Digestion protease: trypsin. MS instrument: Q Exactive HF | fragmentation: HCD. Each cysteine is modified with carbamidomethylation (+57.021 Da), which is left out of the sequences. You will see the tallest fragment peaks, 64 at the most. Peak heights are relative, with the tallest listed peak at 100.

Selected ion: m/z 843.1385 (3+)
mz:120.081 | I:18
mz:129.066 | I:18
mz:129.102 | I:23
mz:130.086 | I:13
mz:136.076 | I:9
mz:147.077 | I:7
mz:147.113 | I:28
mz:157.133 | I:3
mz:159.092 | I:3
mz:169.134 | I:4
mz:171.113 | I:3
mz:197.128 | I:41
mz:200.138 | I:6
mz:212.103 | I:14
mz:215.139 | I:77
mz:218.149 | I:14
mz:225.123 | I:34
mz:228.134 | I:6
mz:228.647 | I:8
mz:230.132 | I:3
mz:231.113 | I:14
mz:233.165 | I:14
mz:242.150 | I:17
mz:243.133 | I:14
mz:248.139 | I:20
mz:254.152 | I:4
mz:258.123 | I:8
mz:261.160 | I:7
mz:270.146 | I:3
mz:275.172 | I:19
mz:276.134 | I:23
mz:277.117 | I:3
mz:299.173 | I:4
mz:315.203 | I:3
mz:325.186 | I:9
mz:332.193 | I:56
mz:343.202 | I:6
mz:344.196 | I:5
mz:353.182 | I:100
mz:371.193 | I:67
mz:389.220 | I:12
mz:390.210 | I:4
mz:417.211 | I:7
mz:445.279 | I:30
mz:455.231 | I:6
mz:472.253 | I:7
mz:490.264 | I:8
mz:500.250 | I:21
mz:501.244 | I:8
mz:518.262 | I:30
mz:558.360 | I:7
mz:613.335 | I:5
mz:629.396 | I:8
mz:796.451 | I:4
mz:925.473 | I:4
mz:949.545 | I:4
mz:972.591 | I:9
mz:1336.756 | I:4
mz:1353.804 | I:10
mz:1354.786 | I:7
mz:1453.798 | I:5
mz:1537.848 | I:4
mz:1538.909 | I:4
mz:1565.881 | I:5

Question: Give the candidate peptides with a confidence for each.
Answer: EIQFIGTALSNPQRPFVAIIGGAK
Confidence in the match: 0.99
Lower-ranked matches: none found

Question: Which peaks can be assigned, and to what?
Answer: y1 = 147.113, y2 = 218.149, y3 = 275.172, y4 = 332.193, y5 = 445.279, y6 = 558.360, y7 = 629.396, y7^2 = 315.203, y10 = 972.591, y13 = 1353.804, b2 = 243.133, b3 = 371.193, b4 = 518.262, y1-18 = 129.102, y1-17 = 130.086, y2-18 = 200.138, y15-17 = 1537.848, b2-18 = 225.123, b3-18 = 353.182, b4-18 = 500.250, b5-18 = 613.335, a2 = 215.139, a3 = 343.202, a4 = 490.264, GA internal = 129.066, IG internal = 171.113, NP internal = 212.103, IGG internal = 228.134, FI-28 internal = 233.165, IQ internal = 242.150, QF-28 internal = 248.139, FI internal = 261.160, QF internal = 276.134, IGGA internal = 299.173, PFV internal = 344.196, IQF internal = 389.220, imm F = 120.081

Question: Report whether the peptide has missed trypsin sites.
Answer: No site was missed.

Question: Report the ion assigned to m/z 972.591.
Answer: m/z 972.591, ion y10, the last 10 residues (PFVAIIGGAK), charge 1+.